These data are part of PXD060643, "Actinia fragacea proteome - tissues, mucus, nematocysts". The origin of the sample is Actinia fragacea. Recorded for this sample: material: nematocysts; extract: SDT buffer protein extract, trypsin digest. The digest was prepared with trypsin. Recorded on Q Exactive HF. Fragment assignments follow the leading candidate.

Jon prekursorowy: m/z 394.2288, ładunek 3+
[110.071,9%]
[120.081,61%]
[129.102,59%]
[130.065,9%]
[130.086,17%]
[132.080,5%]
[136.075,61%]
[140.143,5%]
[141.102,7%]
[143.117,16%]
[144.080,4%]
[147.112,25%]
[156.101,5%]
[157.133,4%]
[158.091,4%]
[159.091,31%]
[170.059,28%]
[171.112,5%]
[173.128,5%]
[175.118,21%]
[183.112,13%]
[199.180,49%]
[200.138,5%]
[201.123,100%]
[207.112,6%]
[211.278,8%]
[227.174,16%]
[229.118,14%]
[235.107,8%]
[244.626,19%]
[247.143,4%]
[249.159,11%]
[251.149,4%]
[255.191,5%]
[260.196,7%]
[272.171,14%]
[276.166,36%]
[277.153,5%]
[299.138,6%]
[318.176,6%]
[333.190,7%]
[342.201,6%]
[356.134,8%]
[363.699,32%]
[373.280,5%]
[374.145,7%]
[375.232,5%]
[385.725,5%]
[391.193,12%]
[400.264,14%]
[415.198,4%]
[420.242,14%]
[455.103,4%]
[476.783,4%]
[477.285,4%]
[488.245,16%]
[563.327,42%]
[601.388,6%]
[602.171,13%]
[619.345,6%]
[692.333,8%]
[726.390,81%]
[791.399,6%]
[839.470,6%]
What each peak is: 201.12 a2, 726.39 y5, 136.08 imm Y, 563.33 y4, 363.70 y5²⁺, 175.12 y1, 272.17 y2, 400.26 y3, 420.24 y6²⁺, 229.12 b2, 342.20 b3, 839.47 y6, 477.29 y7²⁺ isotope, 158.09 y1-NH3, 476.78 y7²⁺
Sequence: DLLIYYKPR, 99%
Theoretical neutral mass: 1179.6652 Da
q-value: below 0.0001
Protein: Ubiquitin carboxyl-terminal hydrolase (LOC116292686, A0A6P8HTE0)
Observed mass: 1179.665 Da
Order taken from the database: D1-L2